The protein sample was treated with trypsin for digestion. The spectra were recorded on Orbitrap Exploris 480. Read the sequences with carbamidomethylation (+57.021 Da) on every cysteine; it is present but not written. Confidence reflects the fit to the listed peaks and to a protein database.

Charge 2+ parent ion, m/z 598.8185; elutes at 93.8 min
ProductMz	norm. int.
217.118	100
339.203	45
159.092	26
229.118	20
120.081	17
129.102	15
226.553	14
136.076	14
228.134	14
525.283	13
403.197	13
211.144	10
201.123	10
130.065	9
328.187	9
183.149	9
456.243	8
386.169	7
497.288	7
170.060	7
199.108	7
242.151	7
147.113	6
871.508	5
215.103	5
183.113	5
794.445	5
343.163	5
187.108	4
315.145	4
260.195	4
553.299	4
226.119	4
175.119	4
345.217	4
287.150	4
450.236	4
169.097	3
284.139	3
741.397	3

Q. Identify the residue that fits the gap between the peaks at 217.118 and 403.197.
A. The interval measures 186.079 and matches tryptophan (W), residue mass 186.079.

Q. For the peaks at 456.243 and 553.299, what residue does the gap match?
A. Difference 97.056, in line with proline (P) (residue mass 97.053).

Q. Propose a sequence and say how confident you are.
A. IDVQPLQWPT, probability 99%

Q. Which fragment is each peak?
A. 159.092 [imm W], 183.149 [int(PL-CO)], 187.108 [int(DV-CO)], 199.108 [y2-H2O], 201.123 [a2], 211.144 [int(PL)], 215.103 [int(DV)], 217.118 [y2], 226.119 [int(QP)], 228.134 [int(VQ)], 229.118 [b2], 242.151 [int(LQ)], 284.139 [int(WP)], 287.150 [int(QW-CO)], 315.145 [int(QW)], 328.187 [b3], 339.203 [int(QPL)], 343.163 [int(DVQ)], 403.197 [y3], 456.243 [b4], 525.283 [int(PLQW)], 553.299 [b5], 741.397 [y6], 794.445 [b7]